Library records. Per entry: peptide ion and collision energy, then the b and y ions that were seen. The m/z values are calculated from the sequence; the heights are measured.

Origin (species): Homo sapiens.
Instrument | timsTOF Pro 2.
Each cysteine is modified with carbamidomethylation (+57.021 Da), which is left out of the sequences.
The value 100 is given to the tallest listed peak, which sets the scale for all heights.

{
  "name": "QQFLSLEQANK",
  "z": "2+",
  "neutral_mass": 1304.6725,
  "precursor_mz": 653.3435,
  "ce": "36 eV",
  "msms": [[257.12,18,"b2"],[261.16,29,"y2"],[332.19,23,"y3"],[404.19,22,"b3"],[460.25,33,"y4"],[517.28,29,"b4"],[589.29,22,"y5"],[702.38,38,"y6"],[789.41,100,"y7"],[846.44,7,"b7"],[902.49,45,"y8"],[1045.53,18,"b9"],[1049.56,24,"y9"]]
}

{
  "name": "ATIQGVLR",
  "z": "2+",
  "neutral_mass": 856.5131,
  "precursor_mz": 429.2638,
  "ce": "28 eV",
  "msms": [[286.18,11,"b3"],[288.20,1,"y2"],[387.27,14,"y3"],[414.23,12,"b4"],[444.29,15,"y4"],[572.35,100,"y5"],[683.41,20,"b7"],[685.44,39,"y6"],[786.48,21,"y7"]]
}

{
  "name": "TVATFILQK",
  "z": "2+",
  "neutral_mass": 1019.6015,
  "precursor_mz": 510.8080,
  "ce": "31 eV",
  "msms": [[373.21,37,"b4"],[388.26,45,"y3"],[501.34,32,"y4"],[648.41,43,"y5"],[749.46,5,"y6"],[820.49,100,"y7"]]
}

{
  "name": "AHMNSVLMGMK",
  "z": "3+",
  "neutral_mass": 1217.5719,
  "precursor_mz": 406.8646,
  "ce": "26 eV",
  "msms": [[278.15,23,"y2"],[335.17,100,"y3"],[339.69,13,"y6(2+)"],[340.14,86,"b3"],[442.71,74,"b8(2+)"],[454.19,28,"b4"],[466.22,92,"y4"],[541.22,49,"b5"],[579.30,66,"y5"],[640.29,36,"b6"],[678.37,59,"y6"],[879.44,33,"y8"],[884.41,41,"b8"]]
}

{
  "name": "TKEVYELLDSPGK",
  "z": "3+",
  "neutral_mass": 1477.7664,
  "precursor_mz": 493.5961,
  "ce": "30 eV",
  "msms": [[204.13,55,"y2"],[230.15,70,"b2"],[301.19,36,"y3"],[308.67,66,"y6(2+)"],[359.19,24,"b3"],[375.69,59,"b6(2+)"],[388.22,41,"y4"],[432.23,38,"b7(2+)"],[458.26,45,"b4"],[488.77,55,"b8(2+)"],[503.25,100,"y5"],[616.33,93,"y6"],[621.32,39,"b5"],[625.32,18,"y11(2+)"],[666.84,55,"b12(2+)"],[689.37,19,"y12(2+)"],[729.41,45,"y7"],[750.37,50,"b6"],[858.46,29,"y8"],[863.45,53,"b7"],[976.53,27,"b8"]]
}

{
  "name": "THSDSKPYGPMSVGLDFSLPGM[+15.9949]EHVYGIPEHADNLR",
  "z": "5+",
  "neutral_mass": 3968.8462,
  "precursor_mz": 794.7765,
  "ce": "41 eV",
  "msms": [[239.11,31,"b2"],[363.19,34,"y6(2+)"],[427.71,33,"y7(2+)"],[441.17,46,"b4"],[476.24,53,"y8(2+)"],[487.22,29,"b9(2+)"],[517.27,27,"y4"],[528.20,40,"b5"],[535.75,17,"b10(2+)"],[588.31,100,"y5"],[601.27,48,"b11(2+)"],[642.82,17,"y11(2+)"],[644.78,74,"b12(2+)"],[656.30,38,"b6"],[692.35,26,"y12(2+)"],[694.32,17,"b13(2+)"],[722.83,33,"b14(2+)"],[725.37,15,"y6"],[753.35,29,"b7"],[760.88,42,"y13(2+)"],[779.37,44,"b15(2+)"],[825.41,35,"y14(2+)"],[836.89,47,"b16(2+)"],[854.41,31,"y7"],[898.92,37,"y15(2+)"],[910.42,27,"b17(2+)"],[951.46,50,"y8"],[953.94,35,"b18(2+)"],[973.44,25,"b9"],[975.96,60,"y17(2+)"],[1010.48,39,"b19(2+)"],[1070.49,4,"b10"],[1121.57,21,"y10"],[1161.03,33,"b22(2+)"],[1201.53,14,"b11"],[1284.63,41,"y11"],[1288.56,17,"b12"],[1292.12,37,"y23(2+)"],[1385.17,37,"y25(2+)"],[1387.63,7,"b13"]]
}

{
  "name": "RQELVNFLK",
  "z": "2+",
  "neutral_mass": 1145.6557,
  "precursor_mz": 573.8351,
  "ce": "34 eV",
  "msms": [[260.20,74,"y2"],[407.27,30,"y3"],[414.21,37,"b3"],[527.29,36,"b4"],[626.36,29,"b5"],[733.46,28,"y6"],[740.40,100,"b6"],[887.47,33,"b7"],[990.56,23,"y8"],[1000.56,22,"b8"]]
}

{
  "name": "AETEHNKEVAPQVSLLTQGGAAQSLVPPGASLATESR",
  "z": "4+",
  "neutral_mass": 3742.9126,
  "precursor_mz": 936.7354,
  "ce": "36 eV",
  "msms": [[494.76,62,"y10(2+)"],[543.28,86,"y11(2+)"],[555.26,40,"b10(2+)"],[592.82,89,"y12(2+)"],[763.39,63,"y7"],[817.41,52,"b15(2+)"],[834.43,51,"y8"],[873.95,71,"b16(2+)"],[924.48,94,"b17(2+)"],[988.51,71,"y10"],[988.51,26,"b18(2+)"],[1085.56,100,"y11"],[1109.52,7,"b10"],[1112.60,17,"y23(2+)"],[1116.57,51,"b22(2+)"],[1184.63,37,"y12"],[1330.19,44,"b26(2+)"]]
}

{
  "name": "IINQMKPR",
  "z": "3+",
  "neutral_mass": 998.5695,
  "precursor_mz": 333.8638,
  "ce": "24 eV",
  "msms": [[387.21,97,"y6(2+)"],[400.27,100,"y3"],[531.31,65,"y4"],[659.37,86,"y5"],[773.41,64,"y6"]]
}